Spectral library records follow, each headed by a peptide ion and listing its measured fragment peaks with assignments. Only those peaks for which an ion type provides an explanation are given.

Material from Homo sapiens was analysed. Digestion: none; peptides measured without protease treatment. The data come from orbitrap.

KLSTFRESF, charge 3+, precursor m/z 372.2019
mz=84.045 int=2 <imm. E-H2O>
mz=84.082 int=44 <imm. K-NH3>
mz=86.097 int=29 <imm. L/I>
mz=101.108 int=2 <a1>
mz=120.081 int=100 <imm. F>
mz=166.087 int=19 <y1>
mz=225.160 int=3 <b2-NH3>
mz=242.187 int=4 <b2>
mz=253.120 int=2 <y2>
mz=358.710 int=2 <b6-NH3 2+>
mz=367.223 int=3 <b6 2+>
mz=412.257 int=3 <b4-H2O>
mz=423.233 int=1 <b7-NH3 2+>
mz=430.267 int=2 <b4>
mz=431.746 int=4 <b7 2+>
mz=466.259 int=5 <b8-H2O 2+>
mz=466.750 int=2 <b8-NH3 2+>
mz=475.260 int=7 <b8 2+>
mz=492.260 int=4 <internal-STFR>
mz=520.254 int=5 <y4-H2O>
mz=538.264 int=13 <y4>
mz=685.337 int=7 <y5>
How sure: 99%

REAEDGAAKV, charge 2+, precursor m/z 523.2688
mz=84.082 int=18 <imm. K-NH3>
mz=101.108 int=1 <imm. K>
mz=118.087 int=2 <y1>
mz=229.155 int=2 <y2-NH3>
mz=246.181 int=13 <y2>
mz=317.219 int=3 <y3>
mz=445.279 int=3 <y5>
mz=464.727 int=2 <b9 2+>
mz=486.238 int=1 <b4>
mz=514.263 int=4 <prec-H2O 2+>
mz=601.259 int=15 <b5>
mz=658.277 int=8 <b6>
mz=701.321 int=8 <a7>
mz=729.316 int=27 <b7>
mz=772.364 int=29 <a8>
mz=783.330 int=1 <b8-NH3>
mz=800.354 int=73 <b8>
mz=928.456 int=1 <b9>
mz=1045.527 int=100 <prec>
How sure: 99%

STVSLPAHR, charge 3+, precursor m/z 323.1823
mz=70.066 int=15 <imm. P>
mz=72.082 int=21 <imm. V>
mz=74.061 int=5 <imm. T>
mz=86.097 int=26 <imm. L/I>
mz=110.072 int=2 <imm. H>
mz=141.103 int=2 <internal-PA-CO>
mz=161.092 int=14 <a2>
mz=169.097 int=2 <internal-PA>
mz=171.077 int=3 <b2-H2O>
mz=173.129 int=25 <internal-TV-CO>
mz=175.120 int=9 <y1>
mz=183.113 int=3 <internal-TV-H2O>
mz=189.087 int=9 <b2>
mz=201.124 int=5 <internal-TV>
mz=270.145 int=3 <b3-H2O>
mz=282.181 int=2 <internal-LPA>
mz=312.178 int=7 <y2>
mz=340.695 int=1 <y6 2+>
mz=357.177 int=2 <b4-H2O>
mz=383.216 int=11 <y3>
mz=463.242 int=3 <y4-NH3>
mz=480.268 int=100 <y4>
mz=593.353 int=10 <y5>
mz=680.386 int=19 <y6>
How sure: 99%

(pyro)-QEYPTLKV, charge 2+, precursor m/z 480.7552
mz=70.066 int=37 <imm. P>
mz=72.082 int=25 <imm. V>
mz=84.045 int=6 <a1>
mz=84.082 int=7 <imm. K-NH3>
mz=86.097 int=33 <imm. L/I>
mz=102.056 int=6 <imm. E>
mz=118.087 int=9 <y1>
mz=136.076 int=100 <imm. Y>
mz=171.113 int=4 <internal-PT-CO>
mz=181.098 int=10 <internal-PT-H2O>
mz=199.108 int=4 <internal-PT>
mz=213.087 int=3 <a2>
mz=229.154 int=2 <y2-NH3>
mz=241.082 int=6 <b2>
mz=242.187 int=9 <internal-LK>
mz=246.182 int=20 <y2>
mz=294.181 int=7 <internal-PTL-H2O>
mz=312.193 int=4 <internal-PTL>
mz=359.265 int=6 <y3>
mz=360.718 int=3 <y6 2+>
mz=440.287 int=9 <internal-PTLK>
mz=460.314 int=10 <y4>
mz=539.357 int=4 <y5-H2O>
mz=557.367 int=73 <y5>
mz=584.238 int=3 <b5-H2O>
mz=720.426 int=3 <y6>
How sure: 99%

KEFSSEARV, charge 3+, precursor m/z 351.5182
mz=84.045 int=43 <imm. E-H2O>
mz=84.082 int=74 <imm. K-NH3>
mz=101.108 int=5 <a1>
mz=118.087 int=18 <y1>
mz=120.081 int=62 <imm. F>
mz=228.633 int=5 <y4-H2O 2+>
mz=240.135 int=16 <b2-H2O>
mz=241.119 int=11 <b2-NH3>
mz=257.162 int=7 <y2-NH3>
mz=258.144 int=11 <b2>
mz=274.188 int=11 <y2>
mz=345.225 int=100 <y3>
mz=387.205 int=10 <b3-H2O>
mz=388.186 int=8 <b3-NH3>
mz=405.214 int=22 <b3>
mz=456.259 int=28 <y4-H2O>
mz=474.262 int=55 <y4>
mz=492.250 int=9 <b4>
mz=543.278 int=8 <y5-H2O>
mz=561.297 int=20 <y5>
mz=579.277 int=5 <b5>
How sure: 99%

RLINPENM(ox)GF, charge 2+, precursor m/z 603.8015
mz=86.097 int=13 <imm. L/I>
mz=87.056 int=5 <imm. N>
mz=120.081 int=28 <imm. F>
mz=166.087 int=22 <y1>
mz=205.065 int=6 <internal-M(ox)G>
mz=223.108 int=18 <y2>
mz=227.103 int=4 <internal-PE>
mz=262.086 int=13 <internal-NM(ox)>
mz=270.191 int=5 <b2>
mz=297.689 int=2 <b5 2+>
mz=306.145 int=5 <y3-CH4SO>
mz=319.108 int=3 <internal-NM(ox)G>
mz=341.146 int=11 <internal-NPE>
mz=355.282 int=12 <a3>
mz=370.144 int=10 <y3>
mz=383.279 int=26 <b3>
mz=469.325 int=10 <a4>
mz=480.292 int=4 <b4-NH3>
mz=497.321 int=100 <b4>
mz=646.287 int=6 <y6-CH4SO>
mz=693.253 int=3 <y6-NH3>
mz=695.425 int=13 <a6>
mz=706.387 int=4 <b6-NH3>
mz=710.282 int=20 <y6>
mz=723.419 int=64 <b6>
mz=820.434 int=11 <b7-NH3>
mz=837.458 int=52 <b7>
mz=920.495 int=21 <b8-CH4SO>
mz=966.484 int=10 <b8-H2O>
mz=977.521 int=7 <b9-CH4SO>
mz=984.495 int=33 <b8>
mz=1041.525 int=6 <b9>
How sure: 99%